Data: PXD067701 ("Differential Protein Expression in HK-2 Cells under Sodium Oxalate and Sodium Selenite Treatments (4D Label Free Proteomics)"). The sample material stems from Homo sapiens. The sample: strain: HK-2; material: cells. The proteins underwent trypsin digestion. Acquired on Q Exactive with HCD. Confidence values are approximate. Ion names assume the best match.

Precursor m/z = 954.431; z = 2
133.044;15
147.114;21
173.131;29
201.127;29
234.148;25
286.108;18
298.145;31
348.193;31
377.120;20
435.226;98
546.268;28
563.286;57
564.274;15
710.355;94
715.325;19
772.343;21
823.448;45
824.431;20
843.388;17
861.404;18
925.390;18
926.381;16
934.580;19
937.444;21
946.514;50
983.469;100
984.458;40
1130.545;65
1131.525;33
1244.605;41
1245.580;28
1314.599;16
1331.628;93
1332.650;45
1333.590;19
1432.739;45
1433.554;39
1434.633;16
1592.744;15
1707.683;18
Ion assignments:
  133.044 imm C(cam)
  147.114 y1
  173.131 a2
  201.127 b2
  234.148 y2
  298.145 b3-H2O
  348.193 y3
  377.120 int. TDC(+57.02)
  435.226 y4
  546.268 y5-NH3
  563.286 y5
  710.355 y6
  823.448 y7
  925.390 b8
  983.469 y8
  1130.545 y9
  1244.605 y10
  1314.599 y11-NH3
  1331.628 y11
Candidate: VTDC(+57.02)TSNFC(+57.02)LFQSNSK (confidence 99%)
Mods: carbamidomethylation on C4 and carbamidomethylation on C9
Formula: C79H122N22O29S2
Explained intensity: 62%
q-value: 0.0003
Source protein: Serotransferrin (TF, Q29443)
Protein positions: 638-653
Species: Bos taurus
Observed mass: 1906.847 Da
Order not fixed by the main ion series: V1-T2, D3-T5